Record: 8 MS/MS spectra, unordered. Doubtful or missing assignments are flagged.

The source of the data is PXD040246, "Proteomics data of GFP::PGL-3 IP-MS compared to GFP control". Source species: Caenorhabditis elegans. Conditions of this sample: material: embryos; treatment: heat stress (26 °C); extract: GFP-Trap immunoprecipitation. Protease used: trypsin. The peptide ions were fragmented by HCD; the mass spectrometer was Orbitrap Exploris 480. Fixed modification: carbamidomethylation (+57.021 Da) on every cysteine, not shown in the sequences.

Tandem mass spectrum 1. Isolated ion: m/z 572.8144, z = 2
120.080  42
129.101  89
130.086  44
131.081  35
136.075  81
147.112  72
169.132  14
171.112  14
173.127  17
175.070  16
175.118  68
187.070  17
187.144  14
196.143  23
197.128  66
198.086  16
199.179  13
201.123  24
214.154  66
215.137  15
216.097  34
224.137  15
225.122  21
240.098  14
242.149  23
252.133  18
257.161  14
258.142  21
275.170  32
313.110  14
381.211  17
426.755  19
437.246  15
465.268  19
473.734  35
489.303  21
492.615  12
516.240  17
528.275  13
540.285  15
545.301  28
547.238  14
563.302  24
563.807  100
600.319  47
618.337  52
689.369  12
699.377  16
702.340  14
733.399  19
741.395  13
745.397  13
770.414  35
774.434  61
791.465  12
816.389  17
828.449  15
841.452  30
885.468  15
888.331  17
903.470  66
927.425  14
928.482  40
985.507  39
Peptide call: QLEGVETLQK
Chance of being right: 0.95
Molecular formula: C49H85N13O18
Matched intensity: 39%
Residues whose order the peaks leave open: Q1-L2, G4-V5, T7-L8
What each peak is: precursor-H2O 2+ 563.807, y1-H2O 129.101, y1 147.112, y8 903.470, a2 214.154, y7 774.434, y5 618.337, y1-NH3 130.086, y2 275.170, b2 242.149, y4 489.303, y2-NH3 258.142, b2-NH3 225.122, b2-H2O 224.137, y8-H2O 885.468, y2-H2O 257.161

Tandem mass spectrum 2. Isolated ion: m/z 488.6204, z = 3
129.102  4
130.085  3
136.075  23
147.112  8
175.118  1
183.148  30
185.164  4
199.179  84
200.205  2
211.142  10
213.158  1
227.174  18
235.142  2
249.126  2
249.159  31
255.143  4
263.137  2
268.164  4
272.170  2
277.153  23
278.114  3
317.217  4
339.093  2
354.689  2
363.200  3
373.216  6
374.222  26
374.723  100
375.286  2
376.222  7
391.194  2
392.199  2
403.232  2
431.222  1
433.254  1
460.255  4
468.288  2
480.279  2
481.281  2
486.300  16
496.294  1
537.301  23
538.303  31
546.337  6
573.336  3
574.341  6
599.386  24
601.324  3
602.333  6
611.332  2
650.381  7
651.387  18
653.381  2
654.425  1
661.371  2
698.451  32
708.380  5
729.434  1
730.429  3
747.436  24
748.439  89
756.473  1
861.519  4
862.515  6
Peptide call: RIYIPLPDIHAR
Chance of being right: 0.65
What each peak is: imm. Y 136.075, b4 546.337, y6 708.380, y6 2+ 354.689, y5 611.332, b6 756.473, y1 175.118, y4 496.294, b3 433.254

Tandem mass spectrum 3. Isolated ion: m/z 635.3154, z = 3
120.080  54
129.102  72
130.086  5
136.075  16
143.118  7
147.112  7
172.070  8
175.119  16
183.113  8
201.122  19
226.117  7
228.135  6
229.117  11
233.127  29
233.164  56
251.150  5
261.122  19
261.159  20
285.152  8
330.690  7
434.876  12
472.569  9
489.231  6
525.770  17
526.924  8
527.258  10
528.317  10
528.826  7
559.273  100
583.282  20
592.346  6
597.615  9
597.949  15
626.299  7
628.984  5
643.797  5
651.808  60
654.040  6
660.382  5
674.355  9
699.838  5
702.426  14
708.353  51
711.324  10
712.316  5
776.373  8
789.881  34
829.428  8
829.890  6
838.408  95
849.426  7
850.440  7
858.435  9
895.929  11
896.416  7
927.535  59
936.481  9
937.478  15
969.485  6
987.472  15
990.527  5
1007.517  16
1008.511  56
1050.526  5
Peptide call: IDPYLHDFQDEISRR
Chance of being right: 0.99
Molecular formula: C84H126N24O27
Matched intensity: 50%
Residues whose order the peaks leave open: F8-D10, E11-R14
What each peak is: y13 3+ 559.273, y13 2+ 838.408, y10 2+ 651.808, imm. F 120.080, y11 2+ 708.353, y12 2+ 789.881, y9 2+ 583.282, a2 201.122, y8 2+ 525.770, imm. Y 136.075, y1 175.119, y14 3+ isotope 597.949, b2 229.117, y14 2+ 895.929, y12 3+ isotope 527.258, y14 3+ 597.615, y12 3+ 526.924, y5 2+ 330.690, y13-NH3 2+ 829.890, b4 489.231, y5 660.382, y8 1050.526, y11-NH3 2+ 699.838

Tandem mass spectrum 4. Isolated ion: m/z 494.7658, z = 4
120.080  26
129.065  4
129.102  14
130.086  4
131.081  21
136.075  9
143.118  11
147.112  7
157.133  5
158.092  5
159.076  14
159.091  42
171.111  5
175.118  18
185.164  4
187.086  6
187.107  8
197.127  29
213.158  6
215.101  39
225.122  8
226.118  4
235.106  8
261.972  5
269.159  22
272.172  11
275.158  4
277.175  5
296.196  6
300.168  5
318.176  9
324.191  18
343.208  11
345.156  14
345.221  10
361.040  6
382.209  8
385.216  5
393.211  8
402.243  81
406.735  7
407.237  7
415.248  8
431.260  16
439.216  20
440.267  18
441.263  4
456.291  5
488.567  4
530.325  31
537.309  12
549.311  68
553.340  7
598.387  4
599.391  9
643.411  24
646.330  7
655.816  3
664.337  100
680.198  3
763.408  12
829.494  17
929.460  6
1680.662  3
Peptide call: DNHQLGKFDLTGLPPAPR
Chance of being right: 0.90
Molecular formula: C88H138N26O26
Matched intensity: 13%
Residues whose order the peaks leave open: D1-L13
What each peak is: imm. F 120.080, y5 2+ 269.159, y1 175.118, y4 440.267, y5 537.309, y3 343.208, y2 272.172, y1-NH3 158.092

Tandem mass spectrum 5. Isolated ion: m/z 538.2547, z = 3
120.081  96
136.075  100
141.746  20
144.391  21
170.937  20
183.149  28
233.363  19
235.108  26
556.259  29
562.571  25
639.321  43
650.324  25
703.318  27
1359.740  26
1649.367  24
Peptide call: YEPLFPYFAYM(ox)R
Chance of being right: 0.80
What each peak is: imm. Y 136.075, imm. F 120.081, y5-CH4SO 639.321, y4 556.259, y5 703.318, internal-AY 235.108, b5 650.324

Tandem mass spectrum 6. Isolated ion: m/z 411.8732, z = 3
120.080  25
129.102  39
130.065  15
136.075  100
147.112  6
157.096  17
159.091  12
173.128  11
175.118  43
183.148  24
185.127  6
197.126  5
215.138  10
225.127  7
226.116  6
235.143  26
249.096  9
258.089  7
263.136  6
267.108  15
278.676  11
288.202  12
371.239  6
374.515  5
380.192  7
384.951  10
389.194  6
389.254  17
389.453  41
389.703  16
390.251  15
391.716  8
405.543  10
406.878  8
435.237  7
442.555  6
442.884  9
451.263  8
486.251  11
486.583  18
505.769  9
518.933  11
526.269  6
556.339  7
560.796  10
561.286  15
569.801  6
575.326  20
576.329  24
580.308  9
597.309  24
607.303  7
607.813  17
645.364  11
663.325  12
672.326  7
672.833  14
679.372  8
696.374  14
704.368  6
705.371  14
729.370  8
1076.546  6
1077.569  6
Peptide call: YVGSMVADVHR
Chance of being right: 0.75
What each peak is: imm. Y 136.075, y1 175.118, a2 235.143, y5 597.309, y6 696.374, y4 526.269, b2 263.136

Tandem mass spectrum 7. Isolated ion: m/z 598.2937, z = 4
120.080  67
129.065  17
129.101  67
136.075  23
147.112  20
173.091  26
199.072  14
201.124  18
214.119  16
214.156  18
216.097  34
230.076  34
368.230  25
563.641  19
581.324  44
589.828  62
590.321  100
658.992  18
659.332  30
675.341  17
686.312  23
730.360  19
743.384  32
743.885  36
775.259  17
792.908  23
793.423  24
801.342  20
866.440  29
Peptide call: TNAENEFVTIKKDVDGAYM(ox)TK
Chance of being right: 0.90
Molecular formula: C103H164N26O37S
Matched intensity: 49%
Residues whose order the peaks leave open: T1-N2, A3-E4, N5-E6, T9-V14, G16-T20
What each peak is: y1-H2O 129.101, imm. F 120.080, y13 2+ isotope 743.885, b2 216.097, y13 2+ 743.384, y17 3+ isotope 659.332, y15 2+ 866.440, y6 686.312, imm. Y 136.075, y14 2+ 792.908, y1 147.112, y7 801.342, y17 3+ 658.992, b2-NH3 199.072

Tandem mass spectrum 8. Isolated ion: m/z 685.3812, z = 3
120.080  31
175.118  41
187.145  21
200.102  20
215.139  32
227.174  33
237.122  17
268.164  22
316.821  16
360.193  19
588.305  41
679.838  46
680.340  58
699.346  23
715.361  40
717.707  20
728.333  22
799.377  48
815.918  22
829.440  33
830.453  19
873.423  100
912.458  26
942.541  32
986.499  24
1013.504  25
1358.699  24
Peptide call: ILTATVDNANVLLQIDNAR
Chance of being right: 0.90
Molecular formula: C88H152N26O30
Matched intensity: 29%
Residues whose order the peaks leave open: T3-N10, L13-Q14, I15-D16, N17-A18
What each peak is: y1 175.118, y5 588.305, b2 227.174, y7 829.440, y8 942.541, b10 1013.504, y6-NH3 699.346, y3 360.193